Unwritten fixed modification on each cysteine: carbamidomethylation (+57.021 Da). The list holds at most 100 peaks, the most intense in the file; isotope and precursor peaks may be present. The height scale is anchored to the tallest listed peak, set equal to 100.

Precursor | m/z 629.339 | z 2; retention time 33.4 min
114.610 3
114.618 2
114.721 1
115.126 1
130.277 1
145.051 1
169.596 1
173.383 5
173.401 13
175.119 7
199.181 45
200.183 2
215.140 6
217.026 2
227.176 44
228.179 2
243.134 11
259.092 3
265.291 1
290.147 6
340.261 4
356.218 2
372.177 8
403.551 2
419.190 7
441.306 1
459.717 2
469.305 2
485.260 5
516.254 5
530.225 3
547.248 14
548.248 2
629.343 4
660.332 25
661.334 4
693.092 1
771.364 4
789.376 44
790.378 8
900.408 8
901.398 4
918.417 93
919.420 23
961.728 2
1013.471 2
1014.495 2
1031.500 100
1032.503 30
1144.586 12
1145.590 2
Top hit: LLIEELQEDR
ID confidence: 99%
Modified residues: none; Elemental formula: C54H92N14O20; Calculated monoisotopic mass: 1256.6612 Da; Bonds covered: 9 of 9; Protein: DNA primase (dnaG1, A0A0D8FRR7)
Fragment assignments: {"175.12": "y_1", "290.15": "y_2", "419.19": "y_3", "547.25": "y_4", "660.33": "y_5", "789.38": "y_6", "918.42": "y_7", "459.72": "y_7(2+)", "1031.50": "y_8", "516.25": "y_8(2+)", "1144.59": "y_9", "227.18": "b_2", "340.26": "b_3", "469.31": "b_4", "530.23": "y_4-NH3", "771.36": "y_6-H2O", "900.41": "y_7-H2O", "901.40": "y_7-NH3", "199.18": "a_2", "441.31": "a_4", "629.34": "precursor(2+)", "215.14": "IE-CO internal", "243.13": "IE internal", "259.09": "EE internal", "356.22": "LIE internal", "372.18": "IEE internal", "485.26": "LIEE internal", "200.18": "a_2 M+1", "228.18": "b_2 M+1", "548.25": "y_4 M+1", "661.33": "y_5 M+1", "790.38": "y_6 M+1", "919.42": "y_7 M+1", "1032.50": "y_8 M+1", "1145.59": "y_9 M+1"}

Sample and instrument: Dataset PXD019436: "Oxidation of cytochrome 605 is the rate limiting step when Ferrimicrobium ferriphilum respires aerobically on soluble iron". Sampled organism(s): Ferrimicrobium acidiphilum DSM 19497. Sample details: run type: fraction series; strain: DSM 19497; material: cells; fraction: basic reverse phase fraction 06. enzyme=trypsin. Measured on Orbitrap Fusion (HCD).